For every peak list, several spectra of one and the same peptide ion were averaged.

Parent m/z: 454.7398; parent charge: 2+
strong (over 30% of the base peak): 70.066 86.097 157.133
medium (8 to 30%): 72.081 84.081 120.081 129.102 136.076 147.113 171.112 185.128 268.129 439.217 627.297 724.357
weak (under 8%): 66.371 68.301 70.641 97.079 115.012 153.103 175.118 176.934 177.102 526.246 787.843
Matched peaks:
y_1+ +K	147.113
y_3+ +YE	439.217
y_4+ +S	526.246
y_5+ +T	627.297
y_6+ +P	724.357
b_2+ +AL	185.128
y_1-H2O+	129.102
a_2+	157.133
imm(P)	70.066
imm(K-NH3)	84.081
imm(L/I)	86.097
imm(Y)	136.076
Proposed sequence: ALPTSYEK
Assignment confidence: secure
Other candidates: none found
Mods: none; Formula: C41H65N9O14; Theoretical neutral mass: 907.4651 Da; Source protein: Complement component C9 (C9, P06683); Location: 323-330; Species: Mus musculus; Order not fixed by the main ion series: A1-L2, Y6-E7

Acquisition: Species sampled: Mus musculus. The fragments were produced by HCD.